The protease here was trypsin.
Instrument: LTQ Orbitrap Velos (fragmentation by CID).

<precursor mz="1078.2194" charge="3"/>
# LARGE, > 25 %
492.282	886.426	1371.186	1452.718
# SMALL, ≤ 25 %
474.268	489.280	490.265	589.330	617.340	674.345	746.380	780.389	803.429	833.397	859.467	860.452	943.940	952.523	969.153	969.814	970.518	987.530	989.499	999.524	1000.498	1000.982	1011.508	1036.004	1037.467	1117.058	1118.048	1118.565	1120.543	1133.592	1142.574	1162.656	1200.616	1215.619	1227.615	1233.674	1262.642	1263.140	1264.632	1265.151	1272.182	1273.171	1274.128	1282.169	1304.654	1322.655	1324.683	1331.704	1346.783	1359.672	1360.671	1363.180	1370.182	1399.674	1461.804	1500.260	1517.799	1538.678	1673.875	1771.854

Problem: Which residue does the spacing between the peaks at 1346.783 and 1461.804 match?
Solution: With a residue mass of 115.027, aspartate (D) matches the gap of 115.021.

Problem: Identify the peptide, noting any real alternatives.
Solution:
  SLKYPVDFLVALDPDSIFEHLEDVGQGTK	0.99

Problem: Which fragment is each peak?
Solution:
474.268  b4-H2O
490.265  y5
492.282  b4
589.330  b5
617.340  b11^2
780.389  y14^2
803.429  b7
833.397  y8
886.426  y16^2
943.940  y17^2
1000.498  y18^2
1011.508  y27^3
1036.004  y19^2
1162.656  b10
1200.616  b21^2
1215.619  y22^2
1233.674  b11
1264.632  y23-NH3^2
1265.151  b22^2
1322.655  b23^2
1346.783  b12
1359.672  y12
1360.671  y12 iso1
1363.180  b24-H2O^2
1371.186  y25^2
1452.718  y26^2
1461.804  b13
1673.875  b15
1771.854  y16